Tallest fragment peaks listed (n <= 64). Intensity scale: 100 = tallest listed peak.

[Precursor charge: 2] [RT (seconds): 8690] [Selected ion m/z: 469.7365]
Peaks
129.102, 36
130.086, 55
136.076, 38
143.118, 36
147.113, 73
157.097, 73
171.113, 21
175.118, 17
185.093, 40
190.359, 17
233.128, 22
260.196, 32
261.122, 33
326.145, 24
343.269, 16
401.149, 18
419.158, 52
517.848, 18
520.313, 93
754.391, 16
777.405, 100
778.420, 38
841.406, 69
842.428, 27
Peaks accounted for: 520.31 -> y_4 | 157.10 -> a_2 | 147.11 -> y_1 | 841.41 -> y_7 | 130.09 -> y_1-NH3 | 419.16 -> b_4 | 185.09 -> b_2 | 136.08 -> immonium Y | 129.10 -> y_1-H2O | 261.12 -> int. PY | 260.20 -> y_2 | 233.13 -> int. PY-CO | 401.15 -> b_4-H2O | 754.39 -> y_6
Top candidate: PSSM(+15.99)PYIK (prob. 99%)
Mods: oxidation on M4; Theoretical neutral mass: 937.4579 Da; Precursor error: +0.6 ppm; Share of listed intensity explained: 67%; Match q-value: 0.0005; From protein: Extra-cytoplasmic Solute Receptor protein (bug, Q1LR19); Specificity: one end was not made by the enzyme; Order not shown by the fragments: S3-M4, P5-Y6

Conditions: Sample species: Cupriavidus metallidurans CH34. Conditions of this sample: medium: Tris-buffered mineral salt medium with sodium gluconate. The digest was prepared with trypsin. Data were collected with HCD fragmentation on Orbitrap Exploris 480.